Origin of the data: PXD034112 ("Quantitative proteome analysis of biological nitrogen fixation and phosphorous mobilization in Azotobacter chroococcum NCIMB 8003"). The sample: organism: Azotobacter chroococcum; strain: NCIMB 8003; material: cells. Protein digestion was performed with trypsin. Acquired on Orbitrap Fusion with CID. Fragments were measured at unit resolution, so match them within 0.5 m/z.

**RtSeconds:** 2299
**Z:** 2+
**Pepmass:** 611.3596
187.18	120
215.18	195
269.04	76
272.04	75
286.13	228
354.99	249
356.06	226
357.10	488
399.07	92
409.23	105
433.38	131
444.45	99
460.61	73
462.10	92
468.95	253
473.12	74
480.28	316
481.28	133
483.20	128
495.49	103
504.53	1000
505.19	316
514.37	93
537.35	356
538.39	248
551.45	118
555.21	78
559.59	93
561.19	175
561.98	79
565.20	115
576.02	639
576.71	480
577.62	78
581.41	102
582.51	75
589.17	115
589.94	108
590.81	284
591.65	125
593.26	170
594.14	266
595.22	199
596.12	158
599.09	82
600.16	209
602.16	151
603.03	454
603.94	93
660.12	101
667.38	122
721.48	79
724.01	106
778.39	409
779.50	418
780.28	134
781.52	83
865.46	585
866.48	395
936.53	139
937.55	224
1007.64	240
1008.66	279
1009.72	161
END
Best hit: TLAASGIASFRK (confidence 0.99)
Modified residues: none; Theoretical neutral mass: 1220.6877 Da; Precursor mass error: +13.8 ppm; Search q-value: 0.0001; Measured neutral mass: 1220.705 Da
Labelled peaks: 504.53 (y10^2+) | 865.46 (y8) | 357.10 (b4) | 778.39 (y7) | 866.48 (y8 iso1) | 537.35 (y4) | 468.95 (y9^2+) | 1007.64 (y10) | 286.13 (b3) | 215.18 (b2) | 936.53 (y9) | 433.38 (y8^2+ or y3-NH3) | 483.20 (b6-H2O) | 667.38 (b8-H2O) | 187.18 (a2) | 444.45 (b5) | 721.48 (y6) | 269.04 (b3-NH3) | 473.12 (a6)